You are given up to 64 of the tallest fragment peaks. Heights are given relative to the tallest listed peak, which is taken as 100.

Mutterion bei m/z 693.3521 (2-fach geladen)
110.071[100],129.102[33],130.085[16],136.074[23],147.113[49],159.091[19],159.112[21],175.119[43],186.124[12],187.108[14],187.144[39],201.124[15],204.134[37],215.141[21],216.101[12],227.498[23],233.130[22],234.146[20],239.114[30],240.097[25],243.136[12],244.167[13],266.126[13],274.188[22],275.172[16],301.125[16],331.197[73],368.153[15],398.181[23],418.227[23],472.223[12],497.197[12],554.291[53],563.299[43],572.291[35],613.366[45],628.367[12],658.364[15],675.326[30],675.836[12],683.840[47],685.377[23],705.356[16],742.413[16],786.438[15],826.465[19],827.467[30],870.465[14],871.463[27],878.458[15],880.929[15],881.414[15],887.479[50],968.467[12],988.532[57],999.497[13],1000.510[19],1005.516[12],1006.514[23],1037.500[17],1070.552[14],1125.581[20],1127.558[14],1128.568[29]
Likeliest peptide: PYHTTTGPLSPSK
How sure: 99%
Modifications: none; Precursor error: -6.5 ppm; Intensity explained: 46%; Neutral mass: 1384.690 Da; Stretches of unproven order: P1-Y2, P8-L9
Fragment matches: 110.071 (imm(H)) | 129.102 (y1-H2O+) | 130.085 (y1-NH3+) | 136.074 (imm(Y)) | 147.113 (y1+) | 201.124 (internal-LS) | 233.130 (a2+) | 234.146 (y2+) | 239.114 (internal-HT) | 331.197 (y3+) | 398.181 (b3+) | 418.227 (y4+) | 554.291 (y11-H2O++) | 563.299 (y11++) | 628.367 (y6+) | 685.377 (y7+) | 786.438 (y8+) | 870.465 (y9-NH3+) | 887.479 (y9+) | 968.467 (b9+) | 988.532 (y10+) | 1037.500 (b10-H2O+) | 1125.581 (y11+)

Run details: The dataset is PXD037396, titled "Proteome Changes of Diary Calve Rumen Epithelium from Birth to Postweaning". Organism of origin: Bos taurus. Enzymatic digestion was performed using trypsin. Acquisition: HCD on Q Exactive HF.